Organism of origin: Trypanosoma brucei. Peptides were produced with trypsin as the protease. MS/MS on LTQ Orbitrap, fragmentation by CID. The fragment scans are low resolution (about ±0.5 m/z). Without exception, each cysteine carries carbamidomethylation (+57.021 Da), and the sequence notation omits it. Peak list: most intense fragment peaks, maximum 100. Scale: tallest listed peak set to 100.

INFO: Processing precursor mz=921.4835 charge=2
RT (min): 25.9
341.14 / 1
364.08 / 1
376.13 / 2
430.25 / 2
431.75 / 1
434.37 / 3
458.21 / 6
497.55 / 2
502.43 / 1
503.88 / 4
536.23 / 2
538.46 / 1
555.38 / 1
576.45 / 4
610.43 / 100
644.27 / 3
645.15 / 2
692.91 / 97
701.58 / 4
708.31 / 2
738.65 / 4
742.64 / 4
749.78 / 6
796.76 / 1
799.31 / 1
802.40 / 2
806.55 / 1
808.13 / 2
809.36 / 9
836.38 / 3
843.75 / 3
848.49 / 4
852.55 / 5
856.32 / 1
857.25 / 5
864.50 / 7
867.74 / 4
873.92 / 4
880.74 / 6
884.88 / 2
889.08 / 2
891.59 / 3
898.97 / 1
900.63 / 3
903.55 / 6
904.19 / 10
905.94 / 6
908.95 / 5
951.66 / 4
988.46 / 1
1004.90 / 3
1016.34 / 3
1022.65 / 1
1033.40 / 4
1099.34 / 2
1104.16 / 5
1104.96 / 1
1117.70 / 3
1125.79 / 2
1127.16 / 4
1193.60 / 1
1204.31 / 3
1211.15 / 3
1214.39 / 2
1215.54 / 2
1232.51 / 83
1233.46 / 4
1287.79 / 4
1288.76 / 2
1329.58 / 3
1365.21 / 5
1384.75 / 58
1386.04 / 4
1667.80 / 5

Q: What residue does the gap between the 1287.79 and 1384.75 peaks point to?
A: Taking the difference yields 96.96, in agreement with proline (P), residue mass 97.05.

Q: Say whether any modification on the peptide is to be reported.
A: None.

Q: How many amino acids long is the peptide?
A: 18 residues long.

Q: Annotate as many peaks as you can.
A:
y5 610.43
y7 809.36
y9 951.66
y13 1287.79
y14 1384.75
y14²⁺ 692.91
y15²⁺ 742.64
b4 458.21
b9 891.59
b11 1033.40
b13 1232.51
b14 1329.58
b17 1667.80
b11-NH3 1016.34
a4 430.25
b13 13C 1233.46
y13 13C 1288.76

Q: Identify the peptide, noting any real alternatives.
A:
1. DENVPPPAAAAAQPPQIR | 0.99

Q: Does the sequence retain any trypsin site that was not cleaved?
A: Missed sites: 0.

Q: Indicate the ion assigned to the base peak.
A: The peak at m/z 610.43 belongs to y5, i.e. the last 5 residues (PPQIR), charge 1+.